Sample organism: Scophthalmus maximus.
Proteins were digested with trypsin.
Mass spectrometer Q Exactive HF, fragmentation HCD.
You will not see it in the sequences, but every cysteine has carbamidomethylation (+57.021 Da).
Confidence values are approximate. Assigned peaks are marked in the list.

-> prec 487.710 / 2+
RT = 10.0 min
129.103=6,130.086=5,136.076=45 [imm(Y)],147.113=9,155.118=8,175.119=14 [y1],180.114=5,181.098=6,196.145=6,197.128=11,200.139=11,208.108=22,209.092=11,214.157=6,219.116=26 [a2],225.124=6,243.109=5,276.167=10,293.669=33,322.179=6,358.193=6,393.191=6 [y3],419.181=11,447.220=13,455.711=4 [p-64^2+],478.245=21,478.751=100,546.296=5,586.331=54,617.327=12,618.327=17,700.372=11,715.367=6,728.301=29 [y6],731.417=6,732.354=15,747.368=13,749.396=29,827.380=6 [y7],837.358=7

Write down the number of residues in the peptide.
Peptide length = 8 residues.

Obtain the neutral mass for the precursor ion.
973.405 Da, found by subtracting 1.00728 from the m/z and multiplying the difference by 2.

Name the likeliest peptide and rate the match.
1) M[+15.9949]VGYDMSR, probability 90%

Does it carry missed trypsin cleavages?
No missed sites.

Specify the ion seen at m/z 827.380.
mz=827.380; ion=y7; description=the last 7 residues (VGYDMSR), charge 1+

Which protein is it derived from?
Sterol carrier protein 2 (scp2a, A0A8D3E4W8), residues 324 to 331; it is shared, with other genes numbering 2.

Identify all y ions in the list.
y1, y3, y6 and y7.